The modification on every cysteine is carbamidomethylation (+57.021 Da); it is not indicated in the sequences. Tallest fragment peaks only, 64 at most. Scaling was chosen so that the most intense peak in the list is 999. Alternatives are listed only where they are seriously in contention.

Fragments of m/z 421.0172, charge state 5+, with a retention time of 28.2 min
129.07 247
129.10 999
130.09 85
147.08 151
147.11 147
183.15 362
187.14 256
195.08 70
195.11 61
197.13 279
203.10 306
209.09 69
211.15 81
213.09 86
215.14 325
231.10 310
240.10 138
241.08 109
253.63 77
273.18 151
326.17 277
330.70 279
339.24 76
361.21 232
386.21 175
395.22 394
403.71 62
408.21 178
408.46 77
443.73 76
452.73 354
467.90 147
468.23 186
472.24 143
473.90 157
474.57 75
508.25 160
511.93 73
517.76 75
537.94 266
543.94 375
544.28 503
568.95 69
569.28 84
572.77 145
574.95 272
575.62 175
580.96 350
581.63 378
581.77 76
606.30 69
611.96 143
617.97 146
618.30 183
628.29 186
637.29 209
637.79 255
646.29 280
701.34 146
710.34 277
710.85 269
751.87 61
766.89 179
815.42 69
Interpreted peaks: 129.10 [y1-H2O], 130.09 [y1-NH3], 147.11 [y1], 187.14 [a2], 197.13 [b2-H2O], 215.14 [b2], 273.18 [y4^2], 326.17 [b3-H2O], 330.70 [y5^2], 339.24 [PLK internal], 386.21 [y6-H2O^2], 395.22 [y6^2], 443.73 [y7-H2O^2], 452.73 [y7^2], 472.24 [b4], 473.90 [y11^3], 508.25 [y8-H2O^2], 543.94 [y13^3], 544.28 [y13^3 13C], 572.77 [y9-H2O^2], 581.77 [y9^2], 637.29 [y10-H2O^2], 637.79 [y10-H2O^2 13C], 646.29 [y10^2], 701.34 [y11-H2O^2], 710.34 [y11^2], 766.89 [y12^2], 815.42 [y13^2]
Possible identities:
1. ITEQPLKEEEDEDRKNK (99%)
Mods: none | Molecular formula: C87H145N25O35 | Explained intensity: 54% | Bond coverage: 11 of 16 | Stretches of unproven order: I1-T2, E3-Q4, R14-N16

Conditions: The sample material stems from Homo sapiens. Proteins were proteolysed with trypsin. Fragmentation was done with HCD.